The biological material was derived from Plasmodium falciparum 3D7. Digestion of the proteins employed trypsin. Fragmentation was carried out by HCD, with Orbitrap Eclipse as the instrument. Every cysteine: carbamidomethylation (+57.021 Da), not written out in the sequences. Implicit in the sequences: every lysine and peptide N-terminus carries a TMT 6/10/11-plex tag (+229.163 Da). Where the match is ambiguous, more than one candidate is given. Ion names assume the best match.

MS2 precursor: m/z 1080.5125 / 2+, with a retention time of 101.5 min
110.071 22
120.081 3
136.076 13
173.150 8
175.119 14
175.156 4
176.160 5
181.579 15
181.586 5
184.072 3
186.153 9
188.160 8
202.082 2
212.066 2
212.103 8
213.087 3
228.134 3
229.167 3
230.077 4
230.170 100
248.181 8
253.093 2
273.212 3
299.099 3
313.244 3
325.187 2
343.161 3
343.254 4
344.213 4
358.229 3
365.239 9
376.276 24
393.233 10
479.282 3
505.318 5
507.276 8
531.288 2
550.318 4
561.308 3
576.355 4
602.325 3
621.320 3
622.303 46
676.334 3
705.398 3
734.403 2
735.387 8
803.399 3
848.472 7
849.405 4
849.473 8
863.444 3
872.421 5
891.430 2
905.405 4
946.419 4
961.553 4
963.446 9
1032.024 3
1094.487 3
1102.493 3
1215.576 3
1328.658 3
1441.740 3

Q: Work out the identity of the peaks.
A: [(175.119, "y1+"), (531.288, "y4+"), (602.325, "y5+"), (803.399, "y7+"), (393.233, "b1+"), (507.276, "b2+"), (622.303, "b3+"), (735.387, "b4+"), (848.472, "b5+"), (961.553, "b6+"), (872.421, "y8-H3PO4+"), (365.239, "a1+"), (479.282, "a2+"), (343.161, "internal-NDI"), (136.076, "Imm-Y"), (230.170, "cleaved tag"), (849.473, "b5+ isotope")]

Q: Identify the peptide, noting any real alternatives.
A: YNDILLNDS(+79.97)NSANLER, 95%

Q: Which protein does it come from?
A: CRAL/TRIO domain-containing protein, putative (PF3D7_0626400, C6KTA0), residues 343 to 358.

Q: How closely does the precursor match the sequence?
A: Theory gives m/z 1080.5122; the error is then +0.3 ppm.

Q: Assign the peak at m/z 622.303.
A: What appears at m/z 622.303 is b3+, namely the first 3 residues (YND), charge 1+.

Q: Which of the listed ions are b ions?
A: b1, b2, b3, b4, b5 and b6.